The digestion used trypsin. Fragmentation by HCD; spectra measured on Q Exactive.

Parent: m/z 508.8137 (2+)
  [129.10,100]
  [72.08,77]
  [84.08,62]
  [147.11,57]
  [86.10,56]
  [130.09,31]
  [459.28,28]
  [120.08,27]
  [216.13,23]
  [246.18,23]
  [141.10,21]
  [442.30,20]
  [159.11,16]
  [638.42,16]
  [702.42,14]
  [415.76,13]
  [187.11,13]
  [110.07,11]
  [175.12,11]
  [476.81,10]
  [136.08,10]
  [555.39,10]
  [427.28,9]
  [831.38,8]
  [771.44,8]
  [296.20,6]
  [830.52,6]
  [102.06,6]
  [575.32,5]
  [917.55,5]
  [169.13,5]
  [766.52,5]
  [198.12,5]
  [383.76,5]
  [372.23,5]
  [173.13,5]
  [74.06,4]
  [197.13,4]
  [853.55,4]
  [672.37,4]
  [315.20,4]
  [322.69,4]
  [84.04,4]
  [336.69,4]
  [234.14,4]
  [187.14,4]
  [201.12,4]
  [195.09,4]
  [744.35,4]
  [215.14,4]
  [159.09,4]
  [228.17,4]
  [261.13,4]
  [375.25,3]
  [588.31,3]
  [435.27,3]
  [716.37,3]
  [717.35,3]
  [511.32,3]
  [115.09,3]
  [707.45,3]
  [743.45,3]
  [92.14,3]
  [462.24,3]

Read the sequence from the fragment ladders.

The precursor has m/z 508.8137 and charge 2+, which gives a neutral mass of 1015.613 Da.

Starting from water plus a proton (19.018), the y series reads from the C-terminus:
y1 147.11: +128.09 = K
y2 246.18: +99.07 = V
y4 442.30: +196.12 = a gap that fits P + V (order open)
y5 555.39: +113.09 = L/I
y6 702.42: +147.03 = M(+15.99)
y7 830.52: +128.10 = K
y8 917.55: +87.03 = S
The last y ion falls 99.07 short of MH+, which corresponds to V

From the N-terminus, the b series, with one proton (1.007) as its origin:
b2 187.11: +186.10 = a gap that fits S + V (order open)
b3 315.20: +128.09 = K
b4 462.24: +147.04 = M(+15.99)
b5 575.32: +113.08 = L/I
b6 672.37: +97.05 = P
b7 771.44: +99.07 = V
From: last b ion; to: whole peptide (MH+ - H2O); difference: 227.17 = a gap that fits K + V (order open)

It matches VSKM[Oxidation]LPVVK, which is 1015.610 Da by calculation. These steps cannot tell L from I.

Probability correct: 0.99
Peak assignments:
mz,ion
72.08,imm(V)
84.08,imm(K-NH3)
86.10,imm(L/I)
129.10,y1-H2O
130.09,y1-NH3
147.11,y1
159.11,a2
169.13,int. PV-CO
187.11,b2
197.13,int. PV
198.12,int. SK-H2O
216.13,int. SK
228.17,y2-H2O
246.18,y2
261.13,int. M[Oxidation]L
296.20,int. PVV
315.20,b3
336.69,b6²⁺
383.76,y7-CH4SO²⁺
415.76,y7²⁺
427.28,y8-CH4SO²⁺
442.30,y4
459.28,y8²⁺
462.24,b4
476.81,prec-CH4SO²⁺
511.32,b5-CH4SO
555.39,y5
575.32,b5
638.42,y6-CH4SO
672.37,b6
702.42,y6
707.45,b7-CH4SO
743.45,a7
766.52,y7-CH4SO
771.44,b7
830.52,y7
853.55,y8-CH4SO
917.55,y8